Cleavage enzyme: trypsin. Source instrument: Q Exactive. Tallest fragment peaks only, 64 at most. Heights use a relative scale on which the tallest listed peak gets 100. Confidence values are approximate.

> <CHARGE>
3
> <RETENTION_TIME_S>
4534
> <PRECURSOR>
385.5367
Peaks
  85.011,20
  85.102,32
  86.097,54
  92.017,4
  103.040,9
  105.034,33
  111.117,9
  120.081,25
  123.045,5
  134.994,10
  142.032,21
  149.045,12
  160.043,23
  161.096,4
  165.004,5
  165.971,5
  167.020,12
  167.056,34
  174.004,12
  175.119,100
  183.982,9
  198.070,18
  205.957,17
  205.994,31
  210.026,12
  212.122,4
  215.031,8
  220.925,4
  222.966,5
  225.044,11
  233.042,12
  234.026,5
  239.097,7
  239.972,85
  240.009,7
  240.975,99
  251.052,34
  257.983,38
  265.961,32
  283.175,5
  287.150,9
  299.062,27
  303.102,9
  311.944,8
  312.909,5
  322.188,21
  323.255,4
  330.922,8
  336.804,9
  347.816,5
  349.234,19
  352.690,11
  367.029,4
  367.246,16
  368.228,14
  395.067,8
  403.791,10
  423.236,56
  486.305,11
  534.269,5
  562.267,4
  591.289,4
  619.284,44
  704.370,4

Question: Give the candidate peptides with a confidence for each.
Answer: FREEGLTFR
Match confidence: 99%

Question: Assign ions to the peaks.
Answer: 175.119 is y1 +R; 322.188 is y2 +F; 423.236 is y3 +T; 212.122 is y3²⁺; 562.267 is b4; 619.284 is b5 +G; 704.370 is y6-H2O; 352.690 is y6-H2O²⁺; 287.150 is b2-NH3; 534.269 is a4; 591.289 is a5; 86.097 is Imm-L/I; 120.081 is Imm-F

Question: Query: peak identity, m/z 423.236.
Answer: What appears at m/z 423.236 is y3, namely the last 3 residues (TFR), charge 1+.

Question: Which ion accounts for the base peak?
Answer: The peak at m/z 175.119 belongs to y1, i.e. the last residue (R), charge 1+.

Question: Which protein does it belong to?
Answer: Ribonuclease L inhibitor, putative (Tc00.1047053508637.150, Q4DLI2, Trypanosoma cruzi), residues 333 to 341 (shared; other genes: 1).

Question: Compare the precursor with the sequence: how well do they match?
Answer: Error +0.2 ppm vs. calculated m/z 385.5366.